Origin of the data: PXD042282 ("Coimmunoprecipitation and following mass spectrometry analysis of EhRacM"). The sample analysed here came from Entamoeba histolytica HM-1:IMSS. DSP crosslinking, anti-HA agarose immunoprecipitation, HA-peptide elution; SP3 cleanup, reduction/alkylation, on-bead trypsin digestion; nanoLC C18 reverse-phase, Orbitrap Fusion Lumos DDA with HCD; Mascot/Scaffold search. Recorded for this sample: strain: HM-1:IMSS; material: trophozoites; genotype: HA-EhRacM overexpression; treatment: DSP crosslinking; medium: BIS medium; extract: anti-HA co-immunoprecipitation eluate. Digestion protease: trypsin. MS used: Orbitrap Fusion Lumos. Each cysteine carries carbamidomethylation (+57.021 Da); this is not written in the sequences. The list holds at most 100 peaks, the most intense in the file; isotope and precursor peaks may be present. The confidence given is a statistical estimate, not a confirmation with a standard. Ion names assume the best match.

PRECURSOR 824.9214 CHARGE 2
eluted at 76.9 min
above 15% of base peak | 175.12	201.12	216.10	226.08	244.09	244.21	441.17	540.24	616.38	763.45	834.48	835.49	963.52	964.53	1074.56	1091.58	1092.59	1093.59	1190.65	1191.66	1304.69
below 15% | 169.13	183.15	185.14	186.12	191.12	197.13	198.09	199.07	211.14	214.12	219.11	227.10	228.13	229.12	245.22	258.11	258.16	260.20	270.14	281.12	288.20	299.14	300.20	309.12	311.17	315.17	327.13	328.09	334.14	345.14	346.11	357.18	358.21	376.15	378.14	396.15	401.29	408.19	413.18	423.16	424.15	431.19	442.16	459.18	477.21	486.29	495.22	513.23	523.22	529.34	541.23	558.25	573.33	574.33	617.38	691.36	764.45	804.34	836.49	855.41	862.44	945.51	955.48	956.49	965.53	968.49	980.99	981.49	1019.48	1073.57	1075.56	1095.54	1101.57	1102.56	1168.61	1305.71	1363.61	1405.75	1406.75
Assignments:
  175.12 y1 +R
  288.20 y2 +L
  401.29 y3 +L
  529.34 y4 +Q
  616.38 y5 +S
  763.45 y6 +F
  834.48 y7 +A
  963.52 y8 +E
  1091.58 y9 +Q
  1190.65 y10 +V
  1304.69 y11 +N
  1405.75 y12 +T
  244.09 b2 +EN
  345.14 b3 +T
  459.18 b4 +N
  558.25 b5 +V
  945.51 y8-H2O
  1073.57 y9-H2O
  1074.56 y9-NH3
  226.08 b2-H2O
  327.13 b3-H2O
  441.17 b4-H2O
  442.16 b4-NH3
  540.24 b5-H2O
  216.10 a2
  186.12 int(NV-CO)
  191.12 int(AF-CO)
  214.12 int(NV)
  219.11 int(AF)
  228.13 int(VQ)
  258.11 int(QE)
  315.17 int(TNV)
  357.18 int(VQE)
  617.38 y5+i
  764.45 y6+i
  835.49 y7+i
  836.49 y7+2i
  964.53 y8+i
  965.53 y8+2i
  1075.56 y9-NH3+i
  1092.59 y9+i
  1093.59 y9+2i
  1191.66 y10+i
  1305.71 y11+i
  1406.75 y12+i
Candidate: ENTNVQEAFSQLLR - firm, 99%
Mods: none; Calculated mass: 1647.8216 Da; Intensity explained: 67%; Bonds covered: 12 of 13; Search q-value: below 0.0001; Neutral mass: 1647.828 Da; Residues the ladder does not order: E1-N2